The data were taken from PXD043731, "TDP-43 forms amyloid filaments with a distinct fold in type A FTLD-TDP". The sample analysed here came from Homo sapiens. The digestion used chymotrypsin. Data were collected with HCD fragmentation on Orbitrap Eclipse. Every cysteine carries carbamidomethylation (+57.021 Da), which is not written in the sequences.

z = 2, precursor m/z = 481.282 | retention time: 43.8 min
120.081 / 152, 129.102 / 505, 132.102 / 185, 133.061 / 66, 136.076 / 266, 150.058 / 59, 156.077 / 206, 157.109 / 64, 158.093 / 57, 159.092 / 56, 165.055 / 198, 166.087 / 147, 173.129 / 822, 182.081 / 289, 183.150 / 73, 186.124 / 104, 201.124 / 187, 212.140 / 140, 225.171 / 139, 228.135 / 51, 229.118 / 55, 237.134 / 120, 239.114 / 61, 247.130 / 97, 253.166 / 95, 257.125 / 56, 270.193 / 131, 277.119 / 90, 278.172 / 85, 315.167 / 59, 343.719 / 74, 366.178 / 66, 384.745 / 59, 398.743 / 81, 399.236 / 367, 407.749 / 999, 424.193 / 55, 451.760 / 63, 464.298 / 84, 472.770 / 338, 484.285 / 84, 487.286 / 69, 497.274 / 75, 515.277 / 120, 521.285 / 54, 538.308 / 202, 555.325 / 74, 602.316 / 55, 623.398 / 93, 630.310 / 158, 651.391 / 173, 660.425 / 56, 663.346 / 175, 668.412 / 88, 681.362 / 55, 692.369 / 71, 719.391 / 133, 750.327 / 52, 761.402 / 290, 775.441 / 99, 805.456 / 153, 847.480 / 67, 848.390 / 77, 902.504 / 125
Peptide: RIERLQF [0.80]; RIERQLF [0.20]
Neutral mass: 960.549 Da
Peak identities (first sequence):
* 120.081 = Imm-F
* 166.087 = y1
* 253.166 = b2-NH3
* 270.193 = b2
* 277.119 = y2-NH3
* 278.172 = b4(2+)
* 398.743 = b6(2+)
* 399.236 = b3
* 472.770 = parent-NH3(2+)
* 538.308 = b4-NH3
* 555.325 = b4
* 651.391 = b5-NH3
* 668.412 = b5
* 692.369 = y5
* 805.456 = y6